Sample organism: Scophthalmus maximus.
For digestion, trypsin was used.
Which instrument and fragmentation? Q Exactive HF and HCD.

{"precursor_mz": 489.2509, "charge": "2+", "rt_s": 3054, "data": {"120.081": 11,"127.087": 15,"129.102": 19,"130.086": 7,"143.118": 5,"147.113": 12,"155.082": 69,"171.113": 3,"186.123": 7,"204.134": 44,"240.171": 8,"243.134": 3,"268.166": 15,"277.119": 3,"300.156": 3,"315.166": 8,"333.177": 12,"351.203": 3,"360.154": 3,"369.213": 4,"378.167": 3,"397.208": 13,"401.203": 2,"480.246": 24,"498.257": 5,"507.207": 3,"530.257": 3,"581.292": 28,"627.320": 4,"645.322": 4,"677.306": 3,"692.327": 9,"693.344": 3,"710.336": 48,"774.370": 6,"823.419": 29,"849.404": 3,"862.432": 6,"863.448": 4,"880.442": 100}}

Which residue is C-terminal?
Lysine, symbol K.

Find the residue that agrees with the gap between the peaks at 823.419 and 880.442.
Between the peaks lies a gap of 57.023, matching glycine (G), for which the residue mass is 57.021.

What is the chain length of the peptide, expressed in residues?
9 residues.

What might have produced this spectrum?
PGIETFEGK
Assignment confidence: 99%

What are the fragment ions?
y(1) 147.113, y(2) 204.134, y(3) 333.177, y(4) 480.246, y(5) 581.292, y(6) 710.336, y(7) 823.419, y(8) 880.442, b(2) 155.082, b(3) 268.166, b(4) 397.208, b(5) 498.257, b(6) 645.322, b(7) 774.370, y(1)-H2O 129.102, y(1)-NH3 130.086, y(2)-H2O 186.123, y(3)-H2O 315.166, y(6)-H2O 692.327, y(8)-H2O 862.432, b(6)-H2O 627.320, a(2) 127.087, a(3) 240.171, a(4) 369.213, internal-GI-CO 143.118, internal-GI 171.113, internal-IE 243.134, internal-FE 277.119, internal-GIE 300.156, internal-ETF-H2O 360.154, internal-ETF 378.167, internal-GIET 401.203, internal-ETFE 507.207, imm F 120.081

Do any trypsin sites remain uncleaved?
None present.

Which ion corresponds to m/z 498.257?
You are looking at b(5) at m/z 498.257, which corresponds to the first 5 residues (PGIET), charge 1+.

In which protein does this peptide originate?
Flavin-containing monooxygenase (SMAX5B_017607, A0A2U9C3Z0), residues 449 to 457 (not unique: other genes encoding it, 2).

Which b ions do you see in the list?
b2, b3, b4, b5, b6 and b7.